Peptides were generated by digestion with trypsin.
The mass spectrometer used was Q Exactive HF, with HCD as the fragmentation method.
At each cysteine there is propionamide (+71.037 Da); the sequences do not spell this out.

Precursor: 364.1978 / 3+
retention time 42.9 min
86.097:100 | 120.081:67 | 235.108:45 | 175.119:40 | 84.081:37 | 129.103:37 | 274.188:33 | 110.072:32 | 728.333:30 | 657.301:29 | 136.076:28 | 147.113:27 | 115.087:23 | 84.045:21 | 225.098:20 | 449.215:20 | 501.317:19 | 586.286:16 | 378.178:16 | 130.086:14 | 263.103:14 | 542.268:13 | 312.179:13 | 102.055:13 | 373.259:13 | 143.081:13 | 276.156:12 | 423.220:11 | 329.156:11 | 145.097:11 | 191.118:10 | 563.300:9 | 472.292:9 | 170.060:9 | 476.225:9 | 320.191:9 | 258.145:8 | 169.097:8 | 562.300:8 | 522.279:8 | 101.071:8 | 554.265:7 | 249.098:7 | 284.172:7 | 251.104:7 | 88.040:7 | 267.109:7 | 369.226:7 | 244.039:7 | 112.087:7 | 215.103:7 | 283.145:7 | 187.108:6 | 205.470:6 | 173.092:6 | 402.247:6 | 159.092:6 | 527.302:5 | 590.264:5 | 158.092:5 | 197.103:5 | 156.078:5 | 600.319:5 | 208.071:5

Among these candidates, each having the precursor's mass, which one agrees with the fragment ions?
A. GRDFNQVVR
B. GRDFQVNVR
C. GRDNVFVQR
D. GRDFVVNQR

Answer: A
Matching b and y ions: 7 for A, 4 for B, 4 for C and 3 for D.

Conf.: almost certain
Marked peaks: imm. Q-NH3 = 84.045 | imm. D = 88.040 | imm. Q = 101.071 | imm. R-NH3 = 112.087 | imm. F = 120.081 | b3-H2O++ = 156.078 | y1-NH3 = 158.092 | y1 = 175.119 | b2-NH3 = 197.103 | y2 = 274.188 | b3 = 329.156 | y3 = 373.259 | b4 = 476.225 | y4 = 501.317 | b5 = 590.264